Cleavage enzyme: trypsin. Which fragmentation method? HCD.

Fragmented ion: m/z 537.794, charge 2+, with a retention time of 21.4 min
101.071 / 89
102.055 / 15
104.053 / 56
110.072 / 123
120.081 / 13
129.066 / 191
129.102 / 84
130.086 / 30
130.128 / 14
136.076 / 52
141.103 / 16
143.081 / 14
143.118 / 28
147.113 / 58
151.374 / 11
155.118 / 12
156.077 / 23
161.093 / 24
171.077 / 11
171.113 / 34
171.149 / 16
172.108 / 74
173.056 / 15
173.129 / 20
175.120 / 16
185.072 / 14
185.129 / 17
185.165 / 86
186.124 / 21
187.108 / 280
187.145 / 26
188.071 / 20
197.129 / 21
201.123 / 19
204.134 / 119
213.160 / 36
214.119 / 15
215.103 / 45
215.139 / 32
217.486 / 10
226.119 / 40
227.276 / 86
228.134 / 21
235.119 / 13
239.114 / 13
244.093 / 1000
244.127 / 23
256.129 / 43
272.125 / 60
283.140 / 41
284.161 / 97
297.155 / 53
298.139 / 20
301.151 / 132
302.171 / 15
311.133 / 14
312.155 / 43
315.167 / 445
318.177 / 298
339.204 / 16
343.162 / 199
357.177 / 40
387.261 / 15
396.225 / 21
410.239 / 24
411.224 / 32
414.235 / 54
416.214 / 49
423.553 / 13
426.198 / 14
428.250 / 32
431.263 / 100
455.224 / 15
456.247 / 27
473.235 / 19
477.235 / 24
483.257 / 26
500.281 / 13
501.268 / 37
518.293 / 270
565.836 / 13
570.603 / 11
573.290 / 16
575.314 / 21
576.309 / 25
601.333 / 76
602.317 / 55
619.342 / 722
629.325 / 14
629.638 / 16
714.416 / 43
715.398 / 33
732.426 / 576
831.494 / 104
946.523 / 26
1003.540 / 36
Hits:
1. AGDVITSLNGK: 99%
Modifications: none | Molecular formula: C45H79N13O17 | Theoretical neutral mass: 1073.5717 Da | Bonds covered: 10 of 10
Fragment annotation: 147.11 [y1], 204.13 [y2], 318.18 [y3], 431.26 [y4], 518.29 [y5], 619.34 [y6], 732.43 [y7], 831.49 [y8], 946.52 [y9], 1003.54 [y10], 129.07 [b2], 244.09 [b3], 343.16 [b4], 456.25 [b5], 129.10 [y1-H2O], 130.09 [y1-NH3], 186.12 [y2-H2O], 187.11 [y2-NH3], 301.15 [y3-NH3], 414.24 [y4-NH3], 500.28 [y5-H2O], 501.27 [y5-NH3], 601.33 [y6-H2O], 602.32 [y6-NH3], 714.42 [y7-H2O], 715.40 [y7-NH3], 101.07 [a2], 315.17 [a4], 428.25 [a5], 173.06 [internal GD], 173.13 [internal SL-CO], 185.17 [internal VI-CO], 187.15 [internal IT-CO], 197.13 [internal IT-H2O], 201.12 [internal SL], 213.16 [internal VI], 215.10 [internal DV], 215.14 [internal IT], 228.13 [internal LN], 272.13 [internal GDV], 284.16 [internal ITS-H2O], 302.17 [internal ITS], 416.21 [internal TSLN]